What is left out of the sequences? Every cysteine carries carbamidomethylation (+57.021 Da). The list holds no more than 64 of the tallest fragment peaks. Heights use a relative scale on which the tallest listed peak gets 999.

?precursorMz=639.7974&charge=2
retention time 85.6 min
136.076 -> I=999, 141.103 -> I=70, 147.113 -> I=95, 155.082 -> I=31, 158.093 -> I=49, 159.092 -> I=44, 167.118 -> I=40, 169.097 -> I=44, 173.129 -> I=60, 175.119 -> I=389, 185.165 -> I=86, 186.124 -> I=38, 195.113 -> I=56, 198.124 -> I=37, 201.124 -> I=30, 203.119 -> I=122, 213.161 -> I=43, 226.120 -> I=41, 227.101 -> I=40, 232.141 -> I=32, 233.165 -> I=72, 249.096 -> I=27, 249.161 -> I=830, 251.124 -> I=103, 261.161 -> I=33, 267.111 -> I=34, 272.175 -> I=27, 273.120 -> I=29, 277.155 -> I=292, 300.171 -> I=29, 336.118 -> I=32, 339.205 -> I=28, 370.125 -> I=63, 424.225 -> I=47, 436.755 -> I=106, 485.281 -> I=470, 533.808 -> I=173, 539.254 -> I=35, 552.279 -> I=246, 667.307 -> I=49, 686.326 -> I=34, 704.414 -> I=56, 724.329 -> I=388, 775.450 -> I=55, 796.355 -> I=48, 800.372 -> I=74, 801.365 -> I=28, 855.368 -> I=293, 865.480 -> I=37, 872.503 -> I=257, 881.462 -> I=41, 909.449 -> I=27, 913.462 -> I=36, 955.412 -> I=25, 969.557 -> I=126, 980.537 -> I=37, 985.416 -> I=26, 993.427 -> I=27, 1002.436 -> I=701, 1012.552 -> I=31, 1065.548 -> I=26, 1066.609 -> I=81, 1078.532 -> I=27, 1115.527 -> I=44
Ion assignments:
y1 +R 175.119
y4 +YVD 552.279
y5 +D 667.307
y6 +G 724.329
y7 +M 855.368
y8 +F 1002.436
y9 +L 1115.527
b2 +YL 277.155
b3 +F 424.225
y1-NH3 158.093
y2-NH3 273.120
y8-NH3 985.416
a2 249.161
LF-CO internal 233.165
LF internal 261.161
GDY internal 336.118
imm Y 136.076
Rank 1: YLFMGDYVDR, 0.80 or YIFMGDYVDR, 0.20
Measured neutral mass: 1277.580 Da

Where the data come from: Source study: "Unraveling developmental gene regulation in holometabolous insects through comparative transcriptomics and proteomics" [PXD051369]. This one is from Bombyx mori. Sample conditions: material: whole animal; time: pupa, day 3 post-pupation; stage: pupa. The protein sample was treated with trypsin for digestion. Fragmentation was carried out by HCD, with Orbitrap Exploris 480 as the instrument.